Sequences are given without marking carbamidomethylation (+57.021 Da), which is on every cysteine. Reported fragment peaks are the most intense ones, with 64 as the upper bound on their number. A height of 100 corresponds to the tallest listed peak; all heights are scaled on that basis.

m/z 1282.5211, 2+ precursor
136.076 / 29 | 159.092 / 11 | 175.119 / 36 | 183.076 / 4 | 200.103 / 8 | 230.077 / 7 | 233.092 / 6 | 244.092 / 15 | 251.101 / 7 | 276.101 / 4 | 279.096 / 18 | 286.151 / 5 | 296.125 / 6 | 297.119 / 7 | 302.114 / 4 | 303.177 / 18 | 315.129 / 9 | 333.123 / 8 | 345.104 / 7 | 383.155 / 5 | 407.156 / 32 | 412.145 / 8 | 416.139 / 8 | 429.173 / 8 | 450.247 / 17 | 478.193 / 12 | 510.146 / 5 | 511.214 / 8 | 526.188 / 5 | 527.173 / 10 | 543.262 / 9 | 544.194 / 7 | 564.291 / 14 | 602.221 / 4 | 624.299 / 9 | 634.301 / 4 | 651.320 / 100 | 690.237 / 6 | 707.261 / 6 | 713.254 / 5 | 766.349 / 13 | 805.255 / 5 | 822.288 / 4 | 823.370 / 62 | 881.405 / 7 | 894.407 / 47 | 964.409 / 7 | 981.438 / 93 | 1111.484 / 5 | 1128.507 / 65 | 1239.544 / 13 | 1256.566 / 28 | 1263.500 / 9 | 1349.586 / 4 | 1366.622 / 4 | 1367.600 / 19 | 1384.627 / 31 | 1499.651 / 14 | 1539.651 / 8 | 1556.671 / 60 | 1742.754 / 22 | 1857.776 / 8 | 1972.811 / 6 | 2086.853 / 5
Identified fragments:
mz,ion
136.076,imm Y
159.092,imm W
175.119,y1
200.103,internal QA
230.077,internal ND
244.092,internal DQ
251.101,a2
279.096,b2
286.151,y2-NH3
302.114,internal DW
303.177,y2
315.129,internal DQA
345.104,internal NDD
407.156,b3
416.139,internal ANDD
429.173,internal DQAN
450.247,y3
478.193,b4
564.291,y4
634.301,y5-NH3
651.320,y5
690.237,b6-NH3
707.261,b6
766.349,y6
822.288,b7
823.370,y7
894.407,y8
964.409,y9-NH3
981.438,y9
1111.484,y10-NH3
1128.507,y10
1239.544,y11-NH3
1256.566,y11
1366.622,y12-H2O
1367.600,y12-NH3
1384.627,y12
1499.651,y13
1539.651,y14-NH3
1556.671,y14
1742.754,y15
1857.776,y16
1972.811,y17
2086.853,y18
Proposed peptides:
  YDQANDDWGDQQFSAGDSNFQR, very high, 99%
Calculated mass: 2563.0272 Da | Error: +0.2 ppm | Matched intensity: 87% | Bonds covered: 20 of 21 | Protein: Sorting nexin (LOC126910596, A0A2H1UZT0) | Taxon: Spodoptera frugiperda

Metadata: Species in the dataset: Spodoptera frugiperda and Trichoplusia ni. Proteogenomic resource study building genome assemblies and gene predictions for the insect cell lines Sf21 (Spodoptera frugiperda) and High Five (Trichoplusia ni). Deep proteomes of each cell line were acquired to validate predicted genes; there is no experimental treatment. Recorded for this sample: strain: Sf21; material: cells; extract: tryptic peptides, high pH reversed-phase prefractionated; method: MaxQuant Andromeda peak list, HCD FTMS. Protease used: trypsin. Processing: isotope clusters collapsed and converted to charge 1; other peaks left as measured.